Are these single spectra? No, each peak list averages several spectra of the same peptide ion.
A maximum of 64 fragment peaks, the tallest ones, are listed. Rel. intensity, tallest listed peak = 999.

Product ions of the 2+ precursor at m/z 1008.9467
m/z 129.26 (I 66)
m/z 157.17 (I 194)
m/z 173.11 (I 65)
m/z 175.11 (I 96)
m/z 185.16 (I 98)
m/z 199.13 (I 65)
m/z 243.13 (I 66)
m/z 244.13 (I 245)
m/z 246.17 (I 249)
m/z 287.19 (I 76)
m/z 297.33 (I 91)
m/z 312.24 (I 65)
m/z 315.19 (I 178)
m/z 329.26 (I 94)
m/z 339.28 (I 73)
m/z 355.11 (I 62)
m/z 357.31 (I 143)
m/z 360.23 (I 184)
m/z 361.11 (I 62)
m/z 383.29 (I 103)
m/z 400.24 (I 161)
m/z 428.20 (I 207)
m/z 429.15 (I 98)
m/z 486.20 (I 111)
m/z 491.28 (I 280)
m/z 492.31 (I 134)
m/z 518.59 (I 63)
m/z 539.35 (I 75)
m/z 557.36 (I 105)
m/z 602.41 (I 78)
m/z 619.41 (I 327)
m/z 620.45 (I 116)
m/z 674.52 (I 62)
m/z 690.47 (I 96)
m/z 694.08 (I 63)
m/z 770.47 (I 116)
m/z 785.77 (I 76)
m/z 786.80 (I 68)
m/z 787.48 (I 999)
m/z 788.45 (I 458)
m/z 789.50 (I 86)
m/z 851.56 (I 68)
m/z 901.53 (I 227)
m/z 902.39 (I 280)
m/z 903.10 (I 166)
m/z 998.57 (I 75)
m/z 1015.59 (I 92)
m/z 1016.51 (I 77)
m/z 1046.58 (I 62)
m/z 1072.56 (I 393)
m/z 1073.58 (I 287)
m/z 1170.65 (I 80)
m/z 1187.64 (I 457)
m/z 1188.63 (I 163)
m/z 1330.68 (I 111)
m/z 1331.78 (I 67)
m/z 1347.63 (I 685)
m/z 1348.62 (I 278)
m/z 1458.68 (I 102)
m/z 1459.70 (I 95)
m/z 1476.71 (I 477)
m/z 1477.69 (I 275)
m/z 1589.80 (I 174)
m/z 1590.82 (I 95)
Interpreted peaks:
| m/z | ion |
|---|---|
| 175.11 | y1 +R |
| 246.17 | y2 +A |
| 360.23 | y3 +N |
| 491.28 | y4 +M |
| 619.41 | y5 +Q |
| 690.47 | y6 +A |
| 787.48 | y7 +P |
| 901.53 | y8 +N |
| 1015.59 | y9 +N |
| 1072.56 | y10 +G |
| 1187.64 | y11 +N(deam) |
| 1347.63 | y12 +C(cam) |
| 674.52 | y12++ |
| 1476.71 | y13 +E |
| 1589.80 | y14 +L |
| 185.16 | b2 +AI |
| 357.31 | b4 +N(deam)G |
| 428.20 | b5 +A |
| 602.41 | y5-NH3 |
| 770.47 | y7-NH3 |
| 998.57 | y9-NH3 |
| 1170.65 | y11-NH3 |
| 1330.68 | y12-NH3 |
| 1458.68 | y13-H2O |
| 339.28 | b4-H2O |
| 329.26 | a4 |
| 400.24 | a5 |
| 157.17 | y1-H2O or a2 |
| 361.11 | y3 iso1 |
| 620.45 | y5 iso1 |
| 788.45 | y7 iso1 |
| 1073.58 | y10 iso1 |
| 1188.63 | y11 iso1 |
| 1331.78 | y12-NH3 iso1 |
| 1348.62 | y12 iso1 |
| 1477.69 | y13 iso1 |
| 1590.82 | y14 iso1 |
Best candidate: AIN(deam)GALEC(cam)N(deam)GNNPAQMNAR (0.70); alternatively AIN(deam)GALEC(cam)NGNN(deam)PAQMNAR (0.15); alternatively AIN(deam)GALEC(cam)NGN(deam)NPAQMNAR (0.10)
Same sequence; the site is what is uncertain.
Source protein: Endochitinase A (CHIA, P29022); Residues: 241-259

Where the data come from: Source organism: Zea mays. MS2 fragmentation method: HCD. Fragment masses are of low resolution, good to about 0.5 m/z.